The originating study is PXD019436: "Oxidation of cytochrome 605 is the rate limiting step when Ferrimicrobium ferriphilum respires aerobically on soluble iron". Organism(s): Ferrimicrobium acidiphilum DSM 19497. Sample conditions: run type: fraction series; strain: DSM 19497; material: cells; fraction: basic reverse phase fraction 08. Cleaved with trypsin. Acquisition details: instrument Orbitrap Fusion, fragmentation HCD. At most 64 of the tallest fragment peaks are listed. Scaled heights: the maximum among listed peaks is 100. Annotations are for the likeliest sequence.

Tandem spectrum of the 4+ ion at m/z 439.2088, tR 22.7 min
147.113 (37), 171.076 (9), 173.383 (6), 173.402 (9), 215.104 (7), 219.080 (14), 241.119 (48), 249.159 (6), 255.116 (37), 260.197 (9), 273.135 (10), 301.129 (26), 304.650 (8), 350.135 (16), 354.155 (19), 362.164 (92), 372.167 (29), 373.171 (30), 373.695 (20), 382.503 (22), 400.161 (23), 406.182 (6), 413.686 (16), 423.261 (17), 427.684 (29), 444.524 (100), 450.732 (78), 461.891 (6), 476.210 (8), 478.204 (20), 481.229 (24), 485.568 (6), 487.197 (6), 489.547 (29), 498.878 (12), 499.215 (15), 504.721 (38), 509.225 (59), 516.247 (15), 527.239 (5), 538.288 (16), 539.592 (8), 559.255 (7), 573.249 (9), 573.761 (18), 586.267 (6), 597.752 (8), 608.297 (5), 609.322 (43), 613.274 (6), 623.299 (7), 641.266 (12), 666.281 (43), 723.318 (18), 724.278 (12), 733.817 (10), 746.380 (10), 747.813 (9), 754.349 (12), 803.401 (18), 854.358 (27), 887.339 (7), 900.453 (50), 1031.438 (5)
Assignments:
147.113	y1 +K
260.197	y2 +I
423.261	y3 +Y
538.288	y4 +D
609.322	y5 +A
746.380	y6 +H
373.695	y6++
803.401	y7 +G
900.453	y8 +P
450.732	y8++
516.247	y9++ +M
573.761	y10++ +D
623.299	y11++ +V
539.592	y14+++ +YAH
301.129	b2 +HY
372.167	b3 +A
509.225	b4 +H
255.116	b4++
608.297	b5 +V
304.650	b5++
723.318	b6 +D
362.164	b6++
854.358	b7 +M
427.684	b7++
476.210	b8++ +P
504.721	b9++ +G
573.249	b10++ +H
382.503	b10+++
406.182	b11+++ +A
666.281	b12++ +D
444.524	b12+++
747.813	b13++ +Y
498.878	b13+++
354.155	b3-H2O
273.135	a2
481.229	a4
215.104	int VD
350.135	int ADY
478.204	int PGHAD
641.266	int PGHADY
499.215	b13+++ M+1
Interpretation: HYAHVDMPGHADYIK, 99%
Mods: none
Molecular formula: C79H112N22O22S
Theoretical neutral mass: 1752.8042 Da
Error: +1.1 ppm
Protein's organism: Ferrimicrobium acidiphilum